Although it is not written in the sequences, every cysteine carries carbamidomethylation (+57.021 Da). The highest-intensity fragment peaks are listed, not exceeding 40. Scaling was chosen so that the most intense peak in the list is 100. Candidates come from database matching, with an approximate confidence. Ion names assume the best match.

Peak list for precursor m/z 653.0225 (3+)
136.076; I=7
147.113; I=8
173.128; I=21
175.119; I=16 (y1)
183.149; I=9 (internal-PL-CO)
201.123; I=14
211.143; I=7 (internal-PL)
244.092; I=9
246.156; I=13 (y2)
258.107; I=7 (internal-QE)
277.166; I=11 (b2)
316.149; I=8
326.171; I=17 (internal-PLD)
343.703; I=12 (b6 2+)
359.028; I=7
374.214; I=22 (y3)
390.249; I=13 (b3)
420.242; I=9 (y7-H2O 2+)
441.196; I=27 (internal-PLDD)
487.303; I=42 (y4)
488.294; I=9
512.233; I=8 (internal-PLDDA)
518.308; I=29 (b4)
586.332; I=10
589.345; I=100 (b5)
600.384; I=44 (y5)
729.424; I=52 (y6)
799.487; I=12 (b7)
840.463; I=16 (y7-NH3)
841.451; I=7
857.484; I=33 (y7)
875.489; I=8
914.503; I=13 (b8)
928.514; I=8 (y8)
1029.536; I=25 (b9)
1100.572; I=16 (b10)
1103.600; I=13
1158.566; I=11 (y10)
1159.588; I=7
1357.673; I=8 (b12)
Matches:
- (+26)-HLLQAPLDDAQEILQAR (confidence 0.80)
Precursor neutral mass: 1956.046 Da

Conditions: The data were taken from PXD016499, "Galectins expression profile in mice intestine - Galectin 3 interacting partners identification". The sample was sourced from Mus musculus. Conditions of this sample: strain: C57BL/6; material: jejunum enterocytes. Protein cleavage by trypsin. Acquired with HCD fragmentation.